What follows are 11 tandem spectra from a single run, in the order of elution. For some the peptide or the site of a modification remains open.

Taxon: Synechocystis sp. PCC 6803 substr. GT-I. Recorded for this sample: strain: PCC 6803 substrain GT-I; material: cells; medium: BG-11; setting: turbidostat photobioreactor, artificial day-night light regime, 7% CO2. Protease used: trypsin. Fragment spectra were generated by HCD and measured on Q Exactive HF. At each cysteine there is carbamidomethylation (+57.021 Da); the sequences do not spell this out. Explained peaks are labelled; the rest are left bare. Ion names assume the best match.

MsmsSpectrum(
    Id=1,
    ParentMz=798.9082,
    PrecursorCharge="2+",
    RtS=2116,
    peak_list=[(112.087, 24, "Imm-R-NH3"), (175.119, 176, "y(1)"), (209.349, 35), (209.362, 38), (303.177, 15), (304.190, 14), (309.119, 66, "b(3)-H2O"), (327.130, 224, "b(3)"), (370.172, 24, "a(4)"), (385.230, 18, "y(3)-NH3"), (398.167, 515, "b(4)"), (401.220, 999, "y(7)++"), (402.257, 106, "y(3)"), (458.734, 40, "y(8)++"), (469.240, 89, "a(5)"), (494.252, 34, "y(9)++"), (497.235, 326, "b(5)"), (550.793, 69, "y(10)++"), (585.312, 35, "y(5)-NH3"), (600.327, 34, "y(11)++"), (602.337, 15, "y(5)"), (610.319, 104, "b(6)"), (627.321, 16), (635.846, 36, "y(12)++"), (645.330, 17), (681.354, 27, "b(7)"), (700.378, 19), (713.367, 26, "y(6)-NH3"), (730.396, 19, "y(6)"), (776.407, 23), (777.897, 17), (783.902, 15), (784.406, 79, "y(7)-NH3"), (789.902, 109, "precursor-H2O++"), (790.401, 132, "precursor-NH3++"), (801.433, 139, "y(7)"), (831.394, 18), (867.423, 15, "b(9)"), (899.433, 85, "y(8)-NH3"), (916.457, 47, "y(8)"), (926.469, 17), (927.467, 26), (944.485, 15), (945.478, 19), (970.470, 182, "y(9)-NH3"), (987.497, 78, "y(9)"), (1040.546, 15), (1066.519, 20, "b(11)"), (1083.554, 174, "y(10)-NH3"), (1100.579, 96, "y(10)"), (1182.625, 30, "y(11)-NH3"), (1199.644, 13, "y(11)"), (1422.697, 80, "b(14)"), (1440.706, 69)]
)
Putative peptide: (-17.03)-QSQAVIADAQAEARR, 0.99
Intensity explained: 92% | Observed mass: 1595.802 Da

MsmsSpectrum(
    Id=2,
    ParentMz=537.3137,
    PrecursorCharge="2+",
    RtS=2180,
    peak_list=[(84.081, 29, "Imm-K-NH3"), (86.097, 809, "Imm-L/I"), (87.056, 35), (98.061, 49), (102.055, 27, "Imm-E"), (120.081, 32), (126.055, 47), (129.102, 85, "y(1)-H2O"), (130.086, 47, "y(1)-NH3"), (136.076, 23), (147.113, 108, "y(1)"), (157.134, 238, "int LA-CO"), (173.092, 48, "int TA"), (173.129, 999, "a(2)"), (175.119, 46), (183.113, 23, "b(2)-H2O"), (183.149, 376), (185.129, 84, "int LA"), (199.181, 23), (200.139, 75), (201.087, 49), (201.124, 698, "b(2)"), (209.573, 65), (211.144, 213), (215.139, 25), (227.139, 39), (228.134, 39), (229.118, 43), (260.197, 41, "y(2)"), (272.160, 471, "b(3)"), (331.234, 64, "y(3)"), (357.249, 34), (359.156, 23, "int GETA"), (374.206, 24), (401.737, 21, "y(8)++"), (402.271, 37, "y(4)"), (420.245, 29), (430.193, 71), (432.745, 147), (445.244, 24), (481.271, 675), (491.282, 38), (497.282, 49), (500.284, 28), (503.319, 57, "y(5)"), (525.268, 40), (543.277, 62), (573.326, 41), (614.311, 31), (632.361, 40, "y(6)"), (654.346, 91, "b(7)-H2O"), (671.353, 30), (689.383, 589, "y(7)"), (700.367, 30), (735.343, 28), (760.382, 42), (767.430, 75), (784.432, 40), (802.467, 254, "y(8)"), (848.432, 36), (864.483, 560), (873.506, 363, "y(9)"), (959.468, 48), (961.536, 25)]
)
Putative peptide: SLAIGETAALK, 0.99
Intensity explained: 61% | Observed mass: 1072.613 Da

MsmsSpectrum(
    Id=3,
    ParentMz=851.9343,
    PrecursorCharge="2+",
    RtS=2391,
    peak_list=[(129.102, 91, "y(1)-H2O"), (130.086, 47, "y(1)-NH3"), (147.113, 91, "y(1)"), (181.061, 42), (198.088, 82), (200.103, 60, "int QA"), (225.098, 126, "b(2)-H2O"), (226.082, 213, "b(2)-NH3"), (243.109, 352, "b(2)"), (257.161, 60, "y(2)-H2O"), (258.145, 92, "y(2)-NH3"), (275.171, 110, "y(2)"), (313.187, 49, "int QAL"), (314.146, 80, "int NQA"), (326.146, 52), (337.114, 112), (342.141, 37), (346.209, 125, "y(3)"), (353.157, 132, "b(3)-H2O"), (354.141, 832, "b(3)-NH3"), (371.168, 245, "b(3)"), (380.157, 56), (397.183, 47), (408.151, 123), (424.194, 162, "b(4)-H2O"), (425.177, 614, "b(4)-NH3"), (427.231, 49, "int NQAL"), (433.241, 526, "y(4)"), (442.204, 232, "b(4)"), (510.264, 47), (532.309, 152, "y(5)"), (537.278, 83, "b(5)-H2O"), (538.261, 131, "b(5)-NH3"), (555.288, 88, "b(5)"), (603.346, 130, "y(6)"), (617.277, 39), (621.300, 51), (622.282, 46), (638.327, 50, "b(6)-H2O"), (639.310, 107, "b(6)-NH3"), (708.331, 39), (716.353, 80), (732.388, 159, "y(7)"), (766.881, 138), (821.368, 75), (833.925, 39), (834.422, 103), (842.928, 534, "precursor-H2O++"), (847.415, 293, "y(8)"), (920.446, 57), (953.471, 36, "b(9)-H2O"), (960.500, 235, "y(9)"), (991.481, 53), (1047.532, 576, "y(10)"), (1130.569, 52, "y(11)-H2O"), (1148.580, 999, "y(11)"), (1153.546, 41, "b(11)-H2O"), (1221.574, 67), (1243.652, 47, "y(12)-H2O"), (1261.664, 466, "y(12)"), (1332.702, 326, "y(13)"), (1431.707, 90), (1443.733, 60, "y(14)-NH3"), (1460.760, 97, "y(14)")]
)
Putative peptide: QNQALTSLDEAVSAQK, 0.99
Intensity explained: 86% | Observed mass: 1701.854 Da

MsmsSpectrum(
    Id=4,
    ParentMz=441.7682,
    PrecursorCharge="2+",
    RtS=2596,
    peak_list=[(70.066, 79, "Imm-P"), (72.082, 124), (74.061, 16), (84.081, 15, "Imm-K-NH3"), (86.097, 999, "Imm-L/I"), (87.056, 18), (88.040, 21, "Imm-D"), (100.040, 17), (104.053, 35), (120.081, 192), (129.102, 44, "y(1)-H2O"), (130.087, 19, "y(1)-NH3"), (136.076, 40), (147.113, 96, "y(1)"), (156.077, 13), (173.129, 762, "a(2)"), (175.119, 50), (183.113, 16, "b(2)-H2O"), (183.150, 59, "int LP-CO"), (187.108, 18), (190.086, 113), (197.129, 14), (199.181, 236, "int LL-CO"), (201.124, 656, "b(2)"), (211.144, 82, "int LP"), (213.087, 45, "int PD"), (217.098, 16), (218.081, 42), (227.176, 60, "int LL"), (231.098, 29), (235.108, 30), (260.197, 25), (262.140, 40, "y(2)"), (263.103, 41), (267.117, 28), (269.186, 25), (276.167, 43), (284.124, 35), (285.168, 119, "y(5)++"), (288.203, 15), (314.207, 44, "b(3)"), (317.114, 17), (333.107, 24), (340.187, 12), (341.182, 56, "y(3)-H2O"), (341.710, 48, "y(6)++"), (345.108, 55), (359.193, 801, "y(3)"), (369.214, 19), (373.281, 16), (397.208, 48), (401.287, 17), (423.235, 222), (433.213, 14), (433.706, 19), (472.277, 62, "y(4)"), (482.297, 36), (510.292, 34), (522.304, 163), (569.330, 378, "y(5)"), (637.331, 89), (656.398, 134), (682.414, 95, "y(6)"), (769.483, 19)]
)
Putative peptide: SLLPLPDK, 0.99
Intensity explained: 72% | Observed mass: 881.522 Da

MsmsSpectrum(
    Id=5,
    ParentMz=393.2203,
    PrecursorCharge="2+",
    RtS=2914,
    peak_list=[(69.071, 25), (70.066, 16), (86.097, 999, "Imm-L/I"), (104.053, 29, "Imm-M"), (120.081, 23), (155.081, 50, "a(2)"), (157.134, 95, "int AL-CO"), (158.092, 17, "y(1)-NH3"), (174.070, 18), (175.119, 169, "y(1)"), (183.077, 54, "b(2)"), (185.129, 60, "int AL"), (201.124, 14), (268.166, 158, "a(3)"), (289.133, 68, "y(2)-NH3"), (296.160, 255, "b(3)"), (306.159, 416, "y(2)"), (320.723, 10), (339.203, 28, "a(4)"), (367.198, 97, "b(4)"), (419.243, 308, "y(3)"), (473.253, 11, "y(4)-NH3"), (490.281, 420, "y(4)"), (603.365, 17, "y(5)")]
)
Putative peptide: (-17.03)-QALALMR, 0.55 or (-17.03)-QAIAIMR, 0.45
The I/L forms fit the peaks equally well.
Observed mass: 784.426 Da

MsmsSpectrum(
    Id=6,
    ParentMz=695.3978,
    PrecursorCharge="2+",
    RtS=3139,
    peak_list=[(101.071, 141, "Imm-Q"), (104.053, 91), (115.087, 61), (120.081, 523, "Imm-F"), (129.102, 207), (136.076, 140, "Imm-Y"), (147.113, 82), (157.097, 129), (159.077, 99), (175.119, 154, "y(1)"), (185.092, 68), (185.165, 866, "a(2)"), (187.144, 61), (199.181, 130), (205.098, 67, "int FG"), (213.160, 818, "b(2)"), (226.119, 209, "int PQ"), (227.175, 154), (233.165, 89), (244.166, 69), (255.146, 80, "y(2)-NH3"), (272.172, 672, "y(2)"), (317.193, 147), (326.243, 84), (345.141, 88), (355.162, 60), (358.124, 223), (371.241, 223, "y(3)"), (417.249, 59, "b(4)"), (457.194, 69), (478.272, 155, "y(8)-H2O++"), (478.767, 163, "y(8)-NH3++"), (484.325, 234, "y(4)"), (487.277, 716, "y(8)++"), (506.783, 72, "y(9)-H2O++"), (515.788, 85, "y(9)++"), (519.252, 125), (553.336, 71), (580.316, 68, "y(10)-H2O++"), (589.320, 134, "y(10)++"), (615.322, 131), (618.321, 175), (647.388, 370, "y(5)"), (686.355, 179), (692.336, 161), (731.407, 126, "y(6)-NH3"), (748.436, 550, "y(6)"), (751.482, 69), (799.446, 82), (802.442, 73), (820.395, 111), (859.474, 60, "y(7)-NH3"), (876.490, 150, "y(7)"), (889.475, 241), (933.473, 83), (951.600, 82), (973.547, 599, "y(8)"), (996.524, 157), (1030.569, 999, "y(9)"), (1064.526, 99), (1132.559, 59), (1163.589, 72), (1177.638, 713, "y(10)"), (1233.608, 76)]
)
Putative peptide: VLFGPQTYLVPR, 0.99
Intensity explained: 70% | Observed mass: 1388.781 Da
Another precursor seems to contribute: LIVMIQPSFGER, charge 2, m/z 695.38; its peaks: b(2) = 227.18 | b(3) = 326.24 | y(6) = 692.34 | y(7) = 820.40 | y(8) = 933.47 | y(9) = 1064.53 | y(10) = 1163.59

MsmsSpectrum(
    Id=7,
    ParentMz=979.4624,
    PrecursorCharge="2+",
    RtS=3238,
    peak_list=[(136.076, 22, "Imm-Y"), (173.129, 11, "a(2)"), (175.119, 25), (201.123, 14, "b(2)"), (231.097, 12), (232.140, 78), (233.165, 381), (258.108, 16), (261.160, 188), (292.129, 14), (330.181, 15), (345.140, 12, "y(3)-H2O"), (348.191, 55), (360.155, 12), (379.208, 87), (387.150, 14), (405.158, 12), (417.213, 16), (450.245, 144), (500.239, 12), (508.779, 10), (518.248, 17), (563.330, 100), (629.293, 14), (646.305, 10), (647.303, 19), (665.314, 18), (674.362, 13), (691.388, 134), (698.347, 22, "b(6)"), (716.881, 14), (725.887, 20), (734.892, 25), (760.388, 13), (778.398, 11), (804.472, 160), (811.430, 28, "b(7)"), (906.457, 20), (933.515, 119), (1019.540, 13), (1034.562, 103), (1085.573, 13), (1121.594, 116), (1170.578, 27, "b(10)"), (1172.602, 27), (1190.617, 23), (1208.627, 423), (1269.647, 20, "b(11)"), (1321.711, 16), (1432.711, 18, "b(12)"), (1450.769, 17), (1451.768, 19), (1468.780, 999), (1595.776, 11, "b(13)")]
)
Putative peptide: SIPREDIPFDVYYQTD, 0.90
Intensity explained: 5% | Observed mass: 1956.910 Da

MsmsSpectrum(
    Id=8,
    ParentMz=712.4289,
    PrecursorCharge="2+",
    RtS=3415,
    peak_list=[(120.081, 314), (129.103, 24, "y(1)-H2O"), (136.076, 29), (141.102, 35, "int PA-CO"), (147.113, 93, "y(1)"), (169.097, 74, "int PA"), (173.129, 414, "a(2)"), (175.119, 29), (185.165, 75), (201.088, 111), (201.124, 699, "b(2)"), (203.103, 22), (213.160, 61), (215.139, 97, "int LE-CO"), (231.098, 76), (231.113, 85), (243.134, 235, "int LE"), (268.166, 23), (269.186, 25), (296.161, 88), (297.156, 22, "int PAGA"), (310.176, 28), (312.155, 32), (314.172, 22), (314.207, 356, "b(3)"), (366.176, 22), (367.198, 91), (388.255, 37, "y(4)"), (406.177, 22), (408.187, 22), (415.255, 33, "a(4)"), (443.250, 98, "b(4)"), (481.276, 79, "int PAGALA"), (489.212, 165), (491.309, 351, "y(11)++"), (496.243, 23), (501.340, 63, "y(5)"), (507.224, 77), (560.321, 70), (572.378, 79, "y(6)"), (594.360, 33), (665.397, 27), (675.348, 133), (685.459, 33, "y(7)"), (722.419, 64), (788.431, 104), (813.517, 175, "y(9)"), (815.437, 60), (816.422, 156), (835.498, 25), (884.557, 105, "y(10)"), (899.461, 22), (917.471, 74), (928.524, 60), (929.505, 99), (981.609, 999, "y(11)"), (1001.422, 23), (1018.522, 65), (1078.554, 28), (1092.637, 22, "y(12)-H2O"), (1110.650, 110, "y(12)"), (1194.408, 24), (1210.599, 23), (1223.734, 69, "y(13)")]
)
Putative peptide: SILEPAGALAIAGLK, 0.99
Intensity explained: 63% | Observed mass: 1422.843 Da

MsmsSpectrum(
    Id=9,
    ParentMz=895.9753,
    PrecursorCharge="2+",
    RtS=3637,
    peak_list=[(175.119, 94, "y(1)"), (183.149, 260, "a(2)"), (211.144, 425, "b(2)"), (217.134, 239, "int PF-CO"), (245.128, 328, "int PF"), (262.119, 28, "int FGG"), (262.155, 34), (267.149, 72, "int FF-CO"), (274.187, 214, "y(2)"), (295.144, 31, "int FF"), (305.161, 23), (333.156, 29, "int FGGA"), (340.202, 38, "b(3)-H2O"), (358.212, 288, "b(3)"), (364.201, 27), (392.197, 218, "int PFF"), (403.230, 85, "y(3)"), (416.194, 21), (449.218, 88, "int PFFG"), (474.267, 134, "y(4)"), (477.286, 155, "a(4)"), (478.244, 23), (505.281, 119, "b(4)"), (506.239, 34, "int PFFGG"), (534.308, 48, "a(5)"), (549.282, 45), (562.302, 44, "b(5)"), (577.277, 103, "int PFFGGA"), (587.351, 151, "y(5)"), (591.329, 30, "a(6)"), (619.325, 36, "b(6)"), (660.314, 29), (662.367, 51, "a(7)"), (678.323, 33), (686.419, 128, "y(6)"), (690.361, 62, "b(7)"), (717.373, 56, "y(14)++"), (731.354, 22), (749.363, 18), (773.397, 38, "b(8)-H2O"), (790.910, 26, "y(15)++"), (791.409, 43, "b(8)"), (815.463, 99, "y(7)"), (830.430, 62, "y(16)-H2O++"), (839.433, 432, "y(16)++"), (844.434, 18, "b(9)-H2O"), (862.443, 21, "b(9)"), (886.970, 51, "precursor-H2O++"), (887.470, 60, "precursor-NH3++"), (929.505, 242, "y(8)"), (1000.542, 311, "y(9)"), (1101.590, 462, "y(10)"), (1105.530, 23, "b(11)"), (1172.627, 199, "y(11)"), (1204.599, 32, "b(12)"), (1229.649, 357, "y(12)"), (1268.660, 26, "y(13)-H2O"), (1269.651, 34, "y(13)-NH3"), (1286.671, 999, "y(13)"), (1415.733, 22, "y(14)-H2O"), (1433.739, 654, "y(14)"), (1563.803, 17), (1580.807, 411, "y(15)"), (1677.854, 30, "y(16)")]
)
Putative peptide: LPFFGGATANEVLAEVR, 0.99
Intensity explained: 97% | Observed mass: 1789.936 Da

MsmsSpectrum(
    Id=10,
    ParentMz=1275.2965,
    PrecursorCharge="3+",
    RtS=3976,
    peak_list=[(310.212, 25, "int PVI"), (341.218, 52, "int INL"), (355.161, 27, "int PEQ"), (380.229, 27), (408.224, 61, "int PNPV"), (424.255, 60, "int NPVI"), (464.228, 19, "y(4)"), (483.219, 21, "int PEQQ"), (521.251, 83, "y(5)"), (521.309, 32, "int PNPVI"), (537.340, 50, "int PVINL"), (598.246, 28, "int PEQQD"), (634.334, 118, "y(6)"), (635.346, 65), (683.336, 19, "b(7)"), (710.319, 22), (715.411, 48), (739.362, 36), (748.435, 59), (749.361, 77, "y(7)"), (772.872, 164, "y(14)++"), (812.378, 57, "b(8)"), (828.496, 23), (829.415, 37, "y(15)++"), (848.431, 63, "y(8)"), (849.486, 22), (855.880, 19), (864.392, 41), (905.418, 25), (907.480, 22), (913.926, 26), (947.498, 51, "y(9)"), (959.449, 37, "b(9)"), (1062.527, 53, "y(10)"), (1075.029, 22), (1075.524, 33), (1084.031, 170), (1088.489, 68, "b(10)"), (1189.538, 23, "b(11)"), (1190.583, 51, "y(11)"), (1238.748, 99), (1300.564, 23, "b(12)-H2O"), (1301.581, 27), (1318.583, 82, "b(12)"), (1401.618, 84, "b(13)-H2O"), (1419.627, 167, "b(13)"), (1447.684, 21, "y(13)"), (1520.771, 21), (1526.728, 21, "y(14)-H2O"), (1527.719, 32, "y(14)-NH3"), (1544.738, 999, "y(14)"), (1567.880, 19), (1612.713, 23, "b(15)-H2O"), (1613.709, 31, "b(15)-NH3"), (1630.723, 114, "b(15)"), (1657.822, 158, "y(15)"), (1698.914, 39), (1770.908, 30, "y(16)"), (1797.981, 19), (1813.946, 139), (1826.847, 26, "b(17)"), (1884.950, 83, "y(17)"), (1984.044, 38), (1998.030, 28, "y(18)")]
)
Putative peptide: LPEANSAEFETETPNPVINLLPEQQDVVDLGGTMR, 0.98
Intensity explained: 75% | Observed mass: 3822.868 Da

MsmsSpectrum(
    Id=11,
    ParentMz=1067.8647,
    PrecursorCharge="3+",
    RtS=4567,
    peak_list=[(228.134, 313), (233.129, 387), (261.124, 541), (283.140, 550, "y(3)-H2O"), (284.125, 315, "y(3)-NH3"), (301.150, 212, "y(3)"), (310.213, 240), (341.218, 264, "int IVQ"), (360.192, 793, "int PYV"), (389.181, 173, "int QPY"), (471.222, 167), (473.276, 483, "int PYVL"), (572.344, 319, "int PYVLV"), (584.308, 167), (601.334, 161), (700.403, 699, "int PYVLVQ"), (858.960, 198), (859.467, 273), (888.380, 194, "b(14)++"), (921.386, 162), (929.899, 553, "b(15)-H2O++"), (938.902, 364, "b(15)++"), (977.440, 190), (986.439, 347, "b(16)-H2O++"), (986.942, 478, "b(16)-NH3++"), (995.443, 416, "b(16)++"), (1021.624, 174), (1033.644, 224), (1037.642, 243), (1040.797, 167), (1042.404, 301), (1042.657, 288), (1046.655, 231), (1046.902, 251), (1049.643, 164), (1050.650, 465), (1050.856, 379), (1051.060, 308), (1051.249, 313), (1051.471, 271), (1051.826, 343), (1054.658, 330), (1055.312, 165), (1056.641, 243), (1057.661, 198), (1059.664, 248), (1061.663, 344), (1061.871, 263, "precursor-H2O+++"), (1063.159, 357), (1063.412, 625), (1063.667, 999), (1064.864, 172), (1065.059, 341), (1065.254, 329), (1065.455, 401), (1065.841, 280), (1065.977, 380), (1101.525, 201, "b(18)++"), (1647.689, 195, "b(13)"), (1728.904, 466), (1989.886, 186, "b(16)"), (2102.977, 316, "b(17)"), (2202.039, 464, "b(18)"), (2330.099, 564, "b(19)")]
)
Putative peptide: ELTDWNDDPEREFQTLIVQPYVLVQPG, 0.90
Intensity explained: 39% | Observed mass: 3200.572 Da